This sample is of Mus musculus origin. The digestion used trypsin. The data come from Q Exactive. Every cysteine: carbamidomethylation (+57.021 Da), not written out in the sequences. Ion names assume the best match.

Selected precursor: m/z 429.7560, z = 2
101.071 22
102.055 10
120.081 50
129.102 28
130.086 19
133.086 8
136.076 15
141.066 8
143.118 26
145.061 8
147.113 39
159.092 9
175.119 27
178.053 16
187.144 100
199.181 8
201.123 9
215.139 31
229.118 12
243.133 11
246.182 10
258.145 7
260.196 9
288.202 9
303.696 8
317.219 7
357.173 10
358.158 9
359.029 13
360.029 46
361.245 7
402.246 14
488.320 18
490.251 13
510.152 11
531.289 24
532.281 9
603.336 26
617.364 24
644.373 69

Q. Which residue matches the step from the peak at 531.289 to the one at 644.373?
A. Difference 113.084, in line with leucine or isoleucine (L/I) (residue mass 113.084).

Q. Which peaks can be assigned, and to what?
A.
  175.119 y1 +R
  288.202 y2 +L
  402.246 y3 +N
  531.289 y4 +E
  644.373 y5 +L
  215.139 b2 +TL
  187.144 a2
  102.055 immonium E

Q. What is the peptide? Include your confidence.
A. TLLENLR
Reliability: 0.95

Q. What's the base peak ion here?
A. m/z 187.144 is assigned as a2, that is, the first 2 residues (TL), charge 1+, minus CO.

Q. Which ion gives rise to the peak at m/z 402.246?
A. Assignment for m/z 402.246: y3, i.e. the last 3 residues (NLR), charge 1+.